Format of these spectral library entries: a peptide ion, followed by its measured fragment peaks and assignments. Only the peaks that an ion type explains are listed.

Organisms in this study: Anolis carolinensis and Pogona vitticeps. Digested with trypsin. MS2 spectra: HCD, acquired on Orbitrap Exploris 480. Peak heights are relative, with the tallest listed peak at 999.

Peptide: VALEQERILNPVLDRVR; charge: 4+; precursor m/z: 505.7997
860.482 (58) [y14-17^2]
854.535 (34) [y7]
837.510 (34) [y7-17]
795.952 (61) [b14^2]
757.463 (32) [y6]
658.407 (60) [y5]
641.040 (999) [y16^3]
640.385 (32) [y5-18]
617.360 (816) [y15^3]
579.664 (194) [y14^3]
536.656 (150) [y13^3]
493.965 (52) [y12^3]
450.949 (32) [y11^3]
427.767 (52) [y7^2]
215.649 (119) [y3^2]
185.129 (36) [internal AL]
175.120 (53) [y1]
171.114 (98) [b2]
157.135 (55) [internal AL-28]
143.118 (227) [a2]
Confidence: 99%

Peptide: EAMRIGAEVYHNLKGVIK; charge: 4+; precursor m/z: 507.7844
908.572 (195) [y8]
840.405 (391) [b8-18]
771.515 (279) [y7]
714.401 (163) [y13^2]
711.364 (378) [b7-18]
685.899 (211) [y12^2]
650.381 (212) [y11^2]
640.323 (566) [b6-18]
633.690 (102) [y17^3]
610.015 (224) [y16^3]
585.856 (375) [y10^2]
583.306 (114) [b5-18]
566.333 (128) [y15^3]
536.321 (458) [y9^2]
470.220 (999) [b4-18]
454.789 (514) [y8^2]
416.292 (175) [y4]
314.116 (102) [b3-18]
301.130 (143) [internal YH]
260.199 (192) [y2]
235.614 (192) [b4-18^2]
201.088 (151) [b2]
173.092 (142) [a2]
147.113 (333) [y1]
136.076 (368) [imm Y]
130.087 (192) [y1-17]
129.103 (448) [y1-18]
110.072 (229) [imm H]
Confidence: 99%

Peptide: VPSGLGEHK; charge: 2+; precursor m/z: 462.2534
824.429 (242) [y8]
727.381 (617) [y7]
640.341 (170) [b7]
470.237 (107) [y4]
412.720 (999) [y8^2]
403.715 (226) [y8-18^2]
320.680 (241) [y6^2]
197.129 (149) [b2]
169.134 (118) [a2]
147.114 (143) [y1]
129.103 (132) [y1-18]
Confidence: 99%

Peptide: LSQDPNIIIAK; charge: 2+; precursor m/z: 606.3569
1098.621 (202) [y10]
1011.584 (121) [y9]
883.526 (464) [y8]
768.503 (999) [y7]
497.296 (202) [y9-18^2]
444.320 (219) [y4]
440.217 (104) [internal DPNI]
438.271 (184) [internal PNII]
384.755 (177) [y7^2]
331.235 (269) [y3]
331.126 (218) [internal SQD]
325.188 (202) [internal PNI]
244.093 (221) [internal QD]
218.151 (223) [y2]
216.098 (199) [internal SQ]
212.105 (155) [internal PN]
201.124 (296) [b2]
173.129 (345) [a2]
147.113 (201) [y1]
130.087 (108) [y1-17]
129.103 (686) [y1-18]
Confidence: 99%

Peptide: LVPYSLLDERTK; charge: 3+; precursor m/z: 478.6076
1125.599 (196) [y9 13C]
1124.592 (175) [y9]
961.534 (752) [y8]
874.501 (198) [y7]
761.418 (396) [y6]
648.332 (365) [y5]
611.329 (465) [y10^2]
562.802 (173) [y9^2]
533.309 (342) [y4]
481.268 (177) [y8^2]
461.239 (117) [internal PYSL]
407.890 (362) [y10^3]
348.155 (179) [internal PYS]
267.158 (102) [y4^2]
261.125 (279) [internal PY]
258.152 (75) [y4-18^2]
233.129 (646) [internal PY-28]
213.161 (299) [b2]
201.125 (119) [internal SL]
185.166 (999) [a2]
173.130 (97) [internal SL-28]
136.076 (272) [imm Y]
129.103 (166) [y1-18]
Confidence: 99%